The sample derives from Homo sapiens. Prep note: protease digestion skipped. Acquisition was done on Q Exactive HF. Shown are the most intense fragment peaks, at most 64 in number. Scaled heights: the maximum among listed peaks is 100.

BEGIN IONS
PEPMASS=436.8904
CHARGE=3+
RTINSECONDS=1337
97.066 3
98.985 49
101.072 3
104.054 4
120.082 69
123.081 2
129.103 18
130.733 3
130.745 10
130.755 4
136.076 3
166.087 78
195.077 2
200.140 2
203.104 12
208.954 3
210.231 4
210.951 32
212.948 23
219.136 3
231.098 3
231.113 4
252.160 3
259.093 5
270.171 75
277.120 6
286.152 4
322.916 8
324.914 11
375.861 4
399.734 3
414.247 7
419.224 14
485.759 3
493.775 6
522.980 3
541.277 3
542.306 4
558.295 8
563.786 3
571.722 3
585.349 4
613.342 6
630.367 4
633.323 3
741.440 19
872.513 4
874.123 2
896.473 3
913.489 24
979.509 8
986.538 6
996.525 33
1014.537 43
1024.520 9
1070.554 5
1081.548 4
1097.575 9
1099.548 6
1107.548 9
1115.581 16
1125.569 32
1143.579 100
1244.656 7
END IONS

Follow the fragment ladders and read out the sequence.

In neutral form, the 3+ precursor at m/z 436.8904 has a mass of 1307.649 Da.

b ions read from the N-terminal end; the starting point is a proton (1.007):
b2 286.152: +285.145 = a gap that may be E + R, or V + W (this step gives no order)
b3 414.247: +128.095 = K
b4 542.306: +128.059 = Q
b5 613.342: +71.036 = A
b6 741.440: +128.098 = K
b8 913.489: +172.049 = a gap that may be D + G (this step gives no order)
b9 1014.537: +101.048 = T
b10 1143.579: +129.042 = E
Remaining mass between the last b ion and MH+ - H2O: 147.07 = F

What the steps support is [285.145]KQAK[172.049]TEF; they leave the rest open.

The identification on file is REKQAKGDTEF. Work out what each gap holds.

285.145 = RE (calculated 285.144)
172.049 = GD (calculated 172.048)
The peptide's calculated mass is 1307.647 Da.

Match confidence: confident
Assigned peaks:
166.087 → y1 +F
286.152 → b2 +RE
414.247 → b3 +K
542.306 → b4 +Q
613.342 → b5 +A
741.440 → b6 +K
399.734 → b7(2+) +G
913.489 → b8 +D
1014.537 → b9 +T
1143.579 → b10 +E
277.120 → y2-H2O
996.525 → b9-H2O
1125.569 → b10-H2O
585.349 → a5
986.538 → a9
1115.581 → a10
200.140 → internal AK
203.104 → internal TE-CO
231.098 → internal TE
101.072 → immonium Q
120.082 → immonium F